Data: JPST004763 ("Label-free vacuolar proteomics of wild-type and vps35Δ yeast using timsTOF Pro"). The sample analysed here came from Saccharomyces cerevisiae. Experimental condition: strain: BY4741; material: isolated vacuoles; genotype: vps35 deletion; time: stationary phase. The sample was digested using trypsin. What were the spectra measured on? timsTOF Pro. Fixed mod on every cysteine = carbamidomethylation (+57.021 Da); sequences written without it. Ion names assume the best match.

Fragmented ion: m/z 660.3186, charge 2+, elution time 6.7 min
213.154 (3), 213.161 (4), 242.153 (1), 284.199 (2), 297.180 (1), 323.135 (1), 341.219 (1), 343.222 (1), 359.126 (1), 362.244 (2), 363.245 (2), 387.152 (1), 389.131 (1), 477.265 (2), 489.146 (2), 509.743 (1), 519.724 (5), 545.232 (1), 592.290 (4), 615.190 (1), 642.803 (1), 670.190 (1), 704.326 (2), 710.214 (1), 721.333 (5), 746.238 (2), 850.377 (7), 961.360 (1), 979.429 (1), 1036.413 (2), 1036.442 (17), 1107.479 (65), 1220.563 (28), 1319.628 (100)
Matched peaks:
362.244  y3 +SKK
477.265  y4 +D
592.290  y5 +D
721.333  y6 +E
850.377  y7 +E
979.429  y8 +E
1036.442  y9 +G
1107.479  y10 +A
1220.563  y11 +L
213.161  b2 +VL
284.199  b3 +A
341.219  b4 +G
545.232  y10-H2O++
1319.628  p
387.152  AGEE internal
489.146  EEDD internal
Peptide: VLAGEEEDDSKK (prob. 99%)
Theoretical neutral mass: 1318.6252 Da
Precursor error: -2.0 ppm
Source protein: Calcium/calmodulin-dependent protein kinase II (CMK2, P22517)
Neutral mass: 1318.623 Da
Residues the ladder does not order: S10-K12